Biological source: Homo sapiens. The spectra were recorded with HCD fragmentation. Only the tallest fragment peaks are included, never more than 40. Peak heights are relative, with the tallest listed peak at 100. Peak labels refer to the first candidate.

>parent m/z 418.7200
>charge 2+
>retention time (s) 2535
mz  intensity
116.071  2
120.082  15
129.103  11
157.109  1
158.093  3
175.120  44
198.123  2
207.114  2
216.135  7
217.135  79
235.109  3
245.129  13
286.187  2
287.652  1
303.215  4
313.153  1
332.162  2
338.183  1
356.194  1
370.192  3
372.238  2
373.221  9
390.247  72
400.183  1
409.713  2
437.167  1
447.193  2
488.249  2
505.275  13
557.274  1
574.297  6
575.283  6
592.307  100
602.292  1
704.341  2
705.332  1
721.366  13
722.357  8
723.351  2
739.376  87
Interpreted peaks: Imm-F at 120.082, y1-H2O at 157.109, y1-NH3 at 158.093, y1 at 175.120, internal SK-H2O at 198.123, internal FS-CO at 207.114, internal SK at 216.135, a2 at 217.135, internal FS at 235.109, b2 at 245.129, y2-NH3 at 286.187, y5-H2O++ at 287.652, y2 at 303.215, b3 at 332.162, y6++ at 370.192, y3-H2O at 372.238, y3-NH3 at 373.221, y3 at 390.247, p-H2O++ at 409.713, internal FSDS at 437.167, b4 at 447.193, y4-NH3 at 488.249, y4 at 505.275, y5-H2O at 574.297, y5-NH3 at 575.283, y5 at 592.307, y6-H2O at 721.366, y6-NH3 at 722.357, y6 at 739.376
Possible identities:
1. PFSDSKR [almost certain, 99%]
PTMs: none | Explained intensity: 95% | Source protein: Protein-arginine deiminase type-1 (PADI1, Q9ULC6) | Position in protein: 204-210 | Protein's organism: Homo sapiens | Measured neutral mass: 835.425 Da | Residues the ladder does not order: none